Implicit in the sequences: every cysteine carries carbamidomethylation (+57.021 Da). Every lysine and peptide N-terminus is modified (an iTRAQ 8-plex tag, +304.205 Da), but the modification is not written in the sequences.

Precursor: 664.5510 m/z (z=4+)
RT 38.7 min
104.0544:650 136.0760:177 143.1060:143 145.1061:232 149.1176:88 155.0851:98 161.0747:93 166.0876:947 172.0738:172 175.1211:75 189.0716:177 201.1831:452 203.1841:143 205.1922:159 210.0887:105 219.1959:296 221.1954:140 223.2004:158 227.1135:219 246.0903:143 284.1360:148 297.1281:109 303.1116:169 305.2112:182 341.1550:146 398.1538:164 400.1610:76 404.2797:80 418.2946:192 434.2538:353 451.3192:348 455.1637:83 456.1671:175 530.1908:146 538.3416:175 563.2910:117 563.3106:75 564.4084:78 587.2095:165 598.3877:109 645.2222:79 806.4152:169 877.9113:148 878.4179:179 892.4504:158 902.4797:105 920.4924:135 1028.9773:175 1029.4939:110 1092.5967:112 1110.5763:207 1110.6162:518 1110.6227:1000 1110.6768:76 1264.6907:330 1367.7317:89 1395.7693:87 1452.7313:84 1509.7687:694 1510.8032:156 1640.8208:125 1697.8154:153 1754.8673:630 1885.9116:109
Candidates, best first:
- EEKDPGMGGMGGMGGGMGGGMF - secure
Mods: only the fixed ones
Chemical formula: C95[13C]14H175N29[15N]2O35S5
Calculated mass: 2654.1881 Da
Precursor error: -5.0 ppm
Explained intensity: 45%
Bonds covered: 12 of 21
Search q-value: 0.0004
Taxon: Felis catus
Measured neutral mass: 2654.175 Da
Residues whose order the peaks leave open: K3-D4, P5-G6, M7-G9, M17-G20
Peak annotations: {"104.0544": "Imm-M", "166.0876": "y1", "246.0903": "int(GMG)", "297.1281": "y2", "303.1116": "int(GMGG)", "305.2112": "tag ion", "400.1610": "int(PGMGG)", "434.2538": "b1", "563.2910": "b2", "1028.9773": "b16(2+)", "1092.5967": "b4-H2O", "1110.6227": "b4", "1264.6907": "b6", "1509.7687": "b9", "1640.8208": "b10", "1697.8154": "b11", "1754.8673": "b12", "1885.9116": "b13"}

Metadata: This one is from Felis catus. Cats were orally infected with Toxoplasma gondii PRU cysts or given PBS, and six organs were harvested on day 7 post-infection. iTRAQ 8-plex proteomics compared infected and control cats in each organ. The digestion used trypsin. The instrument was TripleTOF 5600.